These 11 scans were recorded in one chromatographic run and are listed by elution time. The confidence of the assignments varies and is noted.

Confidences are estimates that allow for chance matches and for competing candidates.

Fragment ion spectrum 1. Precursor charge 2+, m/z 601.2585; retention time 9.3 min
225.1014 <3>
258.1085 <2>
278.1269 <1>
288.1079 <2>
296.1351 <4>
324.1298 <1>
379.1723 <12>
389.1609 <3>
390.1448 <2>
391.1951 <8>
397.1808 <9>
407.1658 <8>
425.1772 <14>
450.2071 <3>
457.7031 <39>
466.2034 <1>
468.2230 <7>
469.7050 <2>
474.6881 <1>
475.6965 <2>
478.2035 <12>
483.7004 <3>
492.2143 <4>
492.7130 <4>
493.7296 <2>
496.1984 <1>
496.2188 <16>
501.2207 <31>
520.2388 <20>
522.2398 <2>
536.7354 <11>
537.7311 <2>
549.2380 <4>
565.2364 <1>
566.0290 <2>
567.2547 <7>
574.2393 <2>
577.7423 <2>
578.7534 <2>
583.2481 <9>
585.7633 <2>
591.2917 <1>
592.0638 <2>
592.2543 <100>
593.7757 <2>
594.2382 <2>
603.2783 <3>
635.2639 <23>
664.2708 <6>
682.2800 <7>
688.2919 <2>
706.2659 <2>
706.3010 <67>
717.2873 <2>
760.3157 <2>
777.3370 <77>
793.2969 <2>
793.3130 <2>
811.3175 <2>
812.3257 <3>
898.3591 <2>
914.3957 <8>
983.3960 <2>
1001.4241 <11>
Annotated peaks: internal AAD at 258.1085, internal ASH-18 at 278.1269, internal ASH at 296.1351, y3 at 391.1951, a4 at 397.1808, b4-18 at 407.1658, b4 at 425.1772, y8^2+ at 457.7031, a5 at 468.2230, b5-18 at 478.2035, y9-18^2+ at 492.2143, y9-17^2+ at 492.7130, b5 at 496.2188, y9^2+ at 501.2207, y4 at 520.2388, y10^2+ at 536.7354, b6-18 at 549.2380, b6 at 567.2547, parent-18^2+ at 592.2543, y5 at 635.2639, b7-18 at 664.2708, b7 at 682.2800, y6-18 at 688.2919, y6 at 706.3010, y7-17 at 760.3157, y7 at 777.3370, b8-18 at 793.3130, b8 at 811.3175, b9 at 898.3591, y8 at 914.3957, y9 at 1001.4241
Best match: EASHAADESER [near certain]
Chemical formula: C46H72N16O22

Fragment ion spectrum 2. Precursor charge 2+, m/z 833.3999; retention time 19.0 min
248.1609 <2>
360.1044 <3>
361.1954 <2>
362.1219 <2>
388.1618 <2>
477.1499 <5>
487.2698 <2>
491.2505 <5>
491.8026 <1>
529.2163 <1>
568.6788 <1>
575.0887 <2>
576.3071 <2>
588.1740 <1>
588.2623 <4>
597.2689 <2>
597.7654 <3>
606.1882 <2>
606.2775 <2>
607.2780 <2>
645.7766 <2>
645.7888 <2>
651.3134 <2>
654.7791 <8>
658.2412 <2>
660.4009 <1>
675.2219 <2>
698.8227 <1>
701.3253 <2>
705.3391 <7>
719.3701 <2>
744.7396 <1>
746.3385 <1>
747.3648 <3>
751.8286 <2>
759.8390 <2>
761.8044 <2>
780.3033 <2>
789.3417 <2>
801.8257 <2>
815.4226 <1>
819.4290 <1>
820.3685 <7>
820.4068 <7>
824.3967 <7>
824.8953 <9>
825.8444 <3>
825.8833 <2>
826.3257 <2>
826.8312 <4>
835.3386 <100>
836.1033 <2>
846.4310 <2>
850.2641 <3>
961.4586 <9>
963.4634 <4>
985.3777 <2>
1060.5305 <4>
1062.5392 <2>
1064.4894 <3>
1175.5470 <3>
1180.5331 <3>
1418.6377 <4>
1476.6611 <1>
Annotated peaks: y2 at 248.1609, y4 at 491.2505, y5-18 at 588.2623, y5 at 606.2775, y6 at 705.3391, a7 at 719.3701, b7 at 747.3648, b14-17^2+ at 751.8286, y7 at 820.3685, parent-18^2+ at 824.3967, parent-17^2+ at 824.8953, b8 at 846.4310, b9 at 961.4586, b10 at 1060.5305, b11 at 1175.5470, y11 at 1180.5331, b13 at 1418.6377
Best match: SRLESSSVDVDNETK [likely]

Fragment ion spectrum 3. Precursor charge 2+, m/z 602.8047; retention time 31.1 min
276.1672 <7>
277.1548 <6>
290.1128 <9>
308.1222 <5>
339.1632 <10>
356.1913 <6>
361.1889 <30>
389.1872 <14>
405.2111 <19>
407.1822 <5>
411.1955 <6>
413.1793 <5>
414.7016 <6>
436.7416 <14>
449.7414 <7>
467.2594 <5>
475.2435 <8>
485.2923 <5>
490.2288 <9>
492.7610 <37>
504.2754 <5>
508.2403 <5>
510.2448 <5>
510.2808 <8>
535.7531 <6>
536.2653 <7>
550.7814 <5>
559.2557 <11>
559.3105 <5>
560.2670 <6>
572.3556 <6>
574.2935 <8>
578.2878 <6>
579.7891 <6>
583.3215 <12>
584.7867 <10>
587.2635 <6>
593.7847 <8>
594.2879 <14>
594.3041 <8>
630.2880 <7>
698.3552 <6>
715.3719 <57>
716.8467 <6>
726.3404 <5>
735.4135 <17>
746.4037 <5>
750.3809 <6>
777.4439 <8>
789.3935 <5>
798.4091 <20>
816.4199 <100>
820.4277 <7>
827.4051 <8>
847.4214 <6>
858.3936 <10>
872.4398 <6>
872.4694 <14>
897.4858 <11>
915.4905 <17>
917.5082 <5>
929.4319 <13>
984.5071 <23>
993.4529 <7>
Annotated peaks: y2 at 276.1672, b3 at 290.1128, a4 at 361.1889, b4 at 389.1872, y3 at 405.2111, y8-17^2+ at 449.7414, b5 at 490.2288, y9^2+ at 492.7610, y4 at 504.2754, y10^2+ at 574.2935, y5-18 at 583.3215, parent-18^2+ at 593.7847, parent-17^2+ at 594.2879, y6-17 at 698.3552, y6 at 715.3719, y7-18 at 798.4091, y7 at 816.4199, y8-18 at 897.4858, y8 at 915.4905, b9 at 929.4319, y9 at 984.5071
Best match: GYS(-h2o)VTNPVETR [likely] or GYSVT(-h2o)NPVETR [long shot]
Too few site-determining ions to place the modification firmly.

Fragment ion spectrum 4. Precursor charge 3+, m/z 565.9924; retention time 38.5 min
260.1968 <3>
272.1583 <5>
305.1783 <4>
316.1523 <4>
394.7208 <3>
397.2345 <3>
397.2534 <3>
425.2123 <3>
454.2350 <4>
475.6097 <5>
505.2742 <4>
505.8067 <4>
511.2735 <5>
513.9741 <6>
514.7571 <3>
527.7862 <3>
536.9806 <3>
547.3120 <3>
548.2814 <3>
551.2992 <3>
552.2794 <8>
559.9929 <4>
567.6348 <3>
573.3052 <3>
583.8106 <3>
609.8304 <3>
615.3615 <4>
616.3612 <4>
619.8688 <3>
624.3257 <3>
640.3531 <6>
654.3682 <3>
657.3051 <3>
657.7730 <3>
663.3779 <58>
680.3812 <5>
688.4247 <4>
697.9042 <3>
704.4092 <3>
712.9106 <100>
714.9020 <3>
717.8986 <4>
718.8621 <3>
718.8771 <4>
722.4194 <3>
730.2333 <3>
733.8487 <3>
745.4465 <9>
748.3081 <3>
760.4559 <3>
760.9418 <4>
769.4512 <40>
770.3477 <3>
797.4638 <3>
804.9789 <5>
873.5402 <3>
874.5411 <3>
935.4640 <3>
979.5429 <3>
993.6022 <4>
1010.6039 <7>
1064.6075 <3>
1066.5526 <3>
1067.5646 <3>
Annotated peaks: no assignments
Best match: no confident match

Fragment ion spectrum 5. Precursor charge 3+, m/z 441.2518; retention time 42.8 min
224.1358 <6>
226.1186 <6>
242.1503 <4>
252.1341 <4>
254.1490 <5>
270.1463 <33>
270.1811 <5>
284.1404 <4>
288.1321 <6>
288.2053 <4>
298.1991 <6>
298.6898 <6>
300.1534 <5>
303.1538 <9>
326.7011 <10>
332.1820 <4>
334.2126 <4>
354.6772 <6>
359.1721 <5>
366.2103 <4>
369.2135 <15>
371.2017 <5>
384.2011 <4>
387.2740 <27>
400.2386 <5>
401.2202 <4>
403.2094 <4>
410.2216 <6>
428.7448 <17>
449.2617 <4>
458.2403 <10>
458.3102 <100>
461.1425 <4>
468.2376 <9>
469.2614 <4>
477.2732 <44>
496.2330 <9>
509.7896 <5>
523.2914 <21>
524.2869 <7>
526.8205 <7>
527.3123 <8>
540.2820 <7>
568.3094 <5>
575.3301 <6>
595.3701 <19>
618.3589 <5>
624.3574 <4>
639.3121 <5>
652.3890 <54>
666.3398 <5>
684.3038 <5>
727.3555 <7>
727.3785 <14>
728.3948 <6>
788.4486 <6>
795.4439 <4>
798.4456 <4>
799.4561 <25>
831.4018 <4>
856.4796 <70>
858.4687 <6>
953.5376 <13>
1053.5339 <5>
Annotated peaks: a3 at 242.1503, b3-18 at 252.1341, internal VPG at 254.1490, b3 at 270.1463, y2 at 288.2053, y6^2+ at 326.7011, internal PGFG at 359.1721, b4 at 369.2135, y3 at 387.2740, y7^2+ at 400.2386, internal VPGF at 401.2202, y8^2+ at 428.7448, y4 at 458.3102, b10^2+ at 468.2376, y9^2+ at 477.2732, internal PGFGH at 496.2330, b6 at 523.2914, y5 at 595.3701, y6 at 652.3890, b8 at 727.3785, y7 at 799.4561, y8 at 856.4796, y9 at 953.5376
Best match: T(-h2o)SVVPGFGHAVLR [toss-up] or TS(-h2o)VVPGFGHAVLR [long shot]
Too few site-determining ions to place the modification firmly.

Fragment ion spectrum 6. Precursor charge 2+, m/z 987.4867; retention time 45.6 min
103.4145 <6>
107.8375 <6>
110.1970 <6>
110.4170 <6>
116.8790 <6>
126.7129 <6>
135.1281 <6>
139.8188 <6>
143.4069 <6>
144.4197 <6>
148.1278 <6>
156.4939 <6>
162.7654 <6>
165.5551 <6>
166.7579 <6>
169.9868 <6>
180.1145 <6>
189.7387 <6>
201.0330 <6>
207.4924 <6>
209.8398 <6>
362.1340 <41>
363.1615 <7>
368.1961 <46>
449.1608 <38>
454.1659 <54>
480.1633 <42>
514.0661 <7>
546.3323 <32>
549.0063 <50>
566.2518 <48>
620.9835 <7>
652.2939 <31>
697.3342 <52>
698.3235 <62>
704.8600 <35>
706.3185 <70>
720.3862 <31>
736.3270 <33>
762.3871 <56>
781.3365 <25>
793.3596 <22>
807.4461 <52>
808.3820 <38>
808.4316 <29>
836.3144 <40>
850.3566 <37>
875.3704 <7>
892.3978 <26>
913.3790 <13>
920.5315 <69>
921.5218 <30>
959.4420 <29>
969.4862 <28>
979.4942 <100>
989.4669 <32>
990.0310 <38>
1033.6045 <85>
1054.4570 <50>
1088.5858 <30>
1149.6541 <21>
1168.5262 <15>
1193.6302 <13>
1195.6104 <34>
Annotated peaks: b5 at 566.2518, y12^2+ at 704.8600, y13^2+ at 762.3871, b7 at 781.3365, y7 at 807.4461, y8 at 920.5315, y9 at 1033.6045, b9 at 1054.4570, y10 at 1193.6302
Best match: YSSLN(deam)QSC(cam)IITC(cam)SALKK [toss-up]

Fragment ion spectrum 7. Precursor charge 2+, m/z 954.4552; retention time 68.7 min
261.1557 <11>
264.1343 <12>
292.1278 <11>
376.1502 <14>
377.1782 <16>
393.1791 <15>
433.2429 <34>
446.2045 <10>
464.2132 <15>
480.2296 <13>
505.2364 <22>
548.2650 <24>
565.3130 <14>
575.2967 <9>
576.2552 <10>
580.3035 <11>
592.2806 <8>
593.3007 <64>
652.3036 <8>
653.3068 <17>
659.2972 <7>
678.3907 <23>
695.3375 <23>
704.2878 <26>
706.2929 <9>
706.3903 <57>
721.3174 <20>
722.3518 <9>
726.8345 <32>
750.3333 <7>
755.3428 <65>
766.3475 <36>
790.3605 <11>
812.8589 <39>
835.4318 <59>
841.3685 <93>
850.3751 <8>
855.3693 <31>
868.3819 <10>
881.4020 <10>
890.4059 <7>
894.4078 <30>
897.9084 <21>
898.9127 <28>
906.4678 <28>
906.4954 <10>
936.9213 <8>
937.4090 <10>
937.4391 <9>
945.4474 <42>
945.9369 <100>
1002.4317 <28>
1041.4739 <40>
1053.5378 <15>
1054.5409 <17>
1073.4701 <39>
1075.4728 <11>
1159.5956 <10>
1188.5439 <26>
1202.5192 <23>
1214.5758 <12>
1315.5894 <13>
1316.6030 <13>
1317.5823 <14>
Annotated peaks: y3 at 261.1557, y5 at 433.2429, y6 at 548.2650, a6 at 565.3130, b6-18 at 575.2967, b6 at 593.3007, a7 at 678.3907, y7 at 695.3375, b7 at 706.3903, y13^2+ at 726.8345, y14^2+ at 755.3428, y15^2+ at 812.8589, b8 at 835.4318, y16^2+ at 841.3685, y8 at 855.3693, b17^2+ at 881.4020, y17^2+ at 897.9084, b9 at 906.4678, parent-18^2+ at 945.4474, parent-17^2+ at 945.9369, y9 at 1002.4317, b10 at 1053.5378, b10 iso1 at 1054.5409, y10 at 1073.4701, y11 at 1202.5192, y12 at 1315.5894, y12 iso1 at 1316.6030
Best match: ILGN(deam)GHLEAFC(cam)FDTAGGK [near certain]
Chemical formula: C84H126N22O27S

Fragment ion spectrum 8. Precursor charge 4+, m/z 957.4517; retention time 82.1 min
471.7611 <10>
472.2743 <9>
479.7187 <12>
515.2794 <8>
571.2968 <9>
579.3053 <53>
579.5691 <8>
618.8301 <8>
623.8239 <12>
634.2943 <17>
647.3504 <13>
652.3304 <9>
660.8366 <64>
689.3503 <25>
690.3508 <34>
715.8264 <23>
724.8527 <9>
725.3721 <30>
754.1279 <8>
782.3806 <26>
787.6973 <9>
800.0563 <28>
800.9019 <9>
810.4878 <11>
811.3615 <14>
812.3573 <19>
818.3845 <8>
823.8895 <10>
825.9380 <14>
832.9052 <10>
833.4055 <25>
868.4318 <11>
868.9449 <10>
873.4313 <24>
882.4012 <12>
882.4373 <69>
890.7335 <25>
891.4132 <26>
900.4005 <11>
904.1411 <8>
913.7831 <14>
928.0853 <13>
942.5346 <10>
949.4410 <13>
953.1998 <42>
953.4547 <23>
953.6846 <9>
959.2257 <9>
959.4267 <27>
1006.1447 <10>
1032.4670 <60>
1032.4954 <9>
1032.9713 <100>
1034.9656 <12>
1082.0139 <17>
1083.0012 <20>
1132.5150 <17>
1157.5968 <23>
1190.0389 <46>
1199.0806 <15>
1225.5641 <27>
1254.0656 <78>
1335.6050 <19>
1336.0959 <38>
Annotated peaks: no assignments
Best match: none found

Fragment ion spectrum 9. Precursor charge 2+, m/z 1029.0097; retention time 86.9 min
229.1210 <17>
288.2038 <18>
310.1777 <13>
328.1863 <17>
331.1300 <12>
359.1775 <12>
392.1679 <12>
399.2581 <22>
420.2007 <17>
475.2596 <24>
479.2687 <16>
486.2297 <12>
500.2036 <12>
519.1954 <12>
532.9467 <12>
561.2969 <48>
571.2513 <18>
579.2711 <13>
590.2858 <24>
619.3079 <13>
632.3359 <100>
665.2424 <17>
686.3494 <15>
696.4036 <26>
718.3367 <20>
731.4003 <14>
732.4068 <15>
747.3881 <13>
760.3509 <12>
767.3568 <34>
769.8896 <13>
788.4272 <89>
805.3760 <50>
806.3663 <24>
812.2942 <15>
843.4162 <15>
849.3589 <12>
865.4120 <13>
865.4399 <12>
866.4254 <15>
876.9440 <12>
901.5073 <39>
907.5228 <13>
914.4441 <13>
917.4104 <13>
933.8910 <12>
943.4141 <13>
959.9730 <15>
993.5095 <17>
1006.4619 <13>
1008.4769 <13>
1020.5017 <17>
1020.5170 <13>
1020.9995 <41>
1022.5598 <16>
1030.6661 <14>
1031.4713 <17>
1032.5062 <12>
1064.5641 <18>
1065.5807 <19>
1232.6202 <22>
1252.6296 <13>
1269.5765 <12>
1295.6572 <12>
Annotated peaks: b2 at 229.1210, y2 at 288.2038, b3-18 at 310.1777, b3 at 328.1863, b4 at 475.2596, y5 at 561.2969, b5 at 590.2858, y6 at 632.3359, b6 at 718.3367, y7 at 731.4003, y8 at 788.4272, b7 at 805.3760, y16^2+ at 865.4120, y9 at 901.5073, parent-17^2+ at 1020.5017, parent-17^2+ iso1 at 1020.9995, y10 at 1064.5641, y12 at 1252.6296, b11 at 1269.5765
Best match: DLVFDQSGMYLGVAGTDVR(me) [toss-up] or DLVFDQSGMYLGVAGTD(me)VR [toss-up]
Too few site-determining ions to place the modification firmly.

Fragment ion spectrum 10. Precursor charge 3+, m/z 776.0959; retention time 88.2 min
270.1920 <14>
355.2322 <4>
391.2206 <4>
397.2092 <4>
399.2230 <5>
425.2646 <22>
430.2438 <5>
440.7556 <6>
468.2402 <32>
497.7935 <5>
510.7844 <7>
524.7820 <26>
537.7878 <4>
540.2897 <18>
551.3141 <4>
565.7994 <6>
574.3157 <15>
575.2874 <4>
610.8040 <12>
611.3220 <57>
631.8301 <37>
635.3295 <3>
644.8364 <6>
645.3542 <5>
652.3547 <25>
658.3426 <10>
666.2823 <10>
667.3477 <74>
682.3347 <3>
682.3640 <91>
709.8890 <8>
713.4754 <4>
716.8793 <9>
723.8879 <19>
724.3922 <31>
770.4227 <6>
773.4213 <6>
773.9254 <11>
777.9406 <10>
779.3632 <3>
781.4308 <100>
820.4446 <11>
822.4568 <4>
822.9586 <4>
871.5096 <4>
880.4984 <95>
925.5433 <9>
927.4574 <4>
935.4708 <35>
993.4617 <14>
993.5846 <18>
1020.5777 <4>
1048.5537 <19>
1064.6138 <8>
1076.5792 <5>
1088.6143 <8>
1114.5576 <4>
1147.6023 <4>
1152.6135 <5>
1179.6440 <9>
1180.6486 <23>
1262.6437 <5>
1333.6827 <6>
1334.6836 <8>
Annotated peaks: y2-18 at 270.1920, y7^2+ at 391.2206, internal PADL at 397.2092, internal ADLV at 399.2230, y3 at 425.2646, b9^2+ at 468.2402, b10^2+ at 524.7820, y4 at 540.2897, b11-17^2+ at 565.7994, b11^2+ at 574.3157, y5 at 611.3220, b12^2+ at 631.8301, b6-17 at 635.3295, b6 at 652.3547, b13-18^2+ at 658.3426, b13^2+ at 667.3477, y6 at 682.3640, b14^2+ at 716.8793, parent-17^3+ at 770.4227, b15^2+ at 773.4213, y7 at 781.4308, b8 at 820.4446, b16^2+ at 822.9586, b9 at 935.4708, y9 at 993.5846, b10 at 1048.5537, y10 at 1064.6138, b21^2+ at 1076.5792, b11 at 1147.6023, y11 at 1179.6440, b12 at 1262.6437, b13 at 1333.6827, b13 iso1 at 1334.6836
Best match: (fo)-IKPGNNPADLVDAVIVAADHLR [long shot]

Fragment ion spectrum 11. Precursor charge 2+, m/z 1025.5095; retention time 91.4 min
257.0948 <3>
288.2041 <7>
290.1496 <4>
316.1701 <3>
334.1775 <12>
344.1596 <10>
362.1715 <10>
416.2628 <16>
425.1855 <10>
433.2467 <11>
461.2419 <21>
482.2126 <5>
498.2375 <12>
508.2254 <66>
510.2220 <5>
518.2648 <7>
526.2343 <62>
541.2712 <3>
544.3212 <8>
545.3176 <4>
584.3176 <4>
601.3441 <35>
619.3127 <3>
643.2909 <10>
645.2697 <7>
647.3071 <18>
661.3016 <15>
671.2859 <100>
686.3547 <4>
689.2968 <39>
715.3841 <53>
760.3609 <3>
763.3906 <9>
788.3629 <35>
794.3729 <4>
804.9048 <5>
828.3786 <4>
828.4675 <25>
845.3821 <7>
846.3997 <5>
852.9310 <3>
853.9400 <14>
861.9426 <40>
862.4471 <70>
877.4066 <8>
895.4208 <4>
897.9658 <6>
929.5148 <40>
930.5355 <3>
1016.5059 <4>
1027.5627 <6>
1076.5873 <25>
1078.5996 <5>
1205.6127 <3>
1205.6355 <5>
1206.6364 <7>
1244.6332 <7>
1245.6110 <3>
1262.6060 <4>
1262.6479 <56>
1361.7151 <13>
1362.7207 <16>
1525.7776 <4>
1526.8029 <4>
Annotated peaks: b2 at 257.0948, y2 at 288.2041, internal PTY-18 at 344.1596, internal PTY at 362.1715, y3 at 416.2628, b4 at 425.1855, internal PTYV at 461.2419, a5 at 498.2375, b5-18 at 508.2254, internal PTYVG at 518.2648, b5 at 526.2343, y4 at 544.3212, y5-17 at 584.3176, y5 at 601.3441, internal PTYVGE at 647.3071, a6 at 661.3016, b6-18 at 671.2859, b6 at 689.2968, y6 at 715.3841, b7 at 788.3629, y14-17^2+ at 804.9048, y7 at 828.4675, b8 at 845.3821, y15-18^2+ at 852.9310, y15^2+ at 861.9426, y15^2+ iso1 at 862.4471, y8 at 929.5148, parent-18^2+ at 1016.5059, y9 at 1076.5873, y10 at 1205.6355, y10 iso1 at 1206.6364, y11-18 at 1244.6332, y11-17 at 1245.6110, y11 at 1262.6479, y12 at 1361.7151, y12 iso1 at 1362.7207
Best match: C(pyrocam)LAPTYVGEFTLNGQQLR [likely]

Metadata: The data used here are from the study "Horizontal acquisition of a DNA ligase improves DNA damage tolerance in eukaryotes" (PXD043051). Taxonomy: Adineta vaga. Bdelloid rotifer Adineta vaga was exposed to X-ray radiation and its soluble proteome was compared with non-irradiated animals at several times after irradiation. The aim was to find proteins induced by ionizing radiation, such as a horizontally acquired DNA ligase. Sample conditions: material: whole animal soluble protein extract. enzyme=trypsin. These spectra were measured on timsTOF Pro.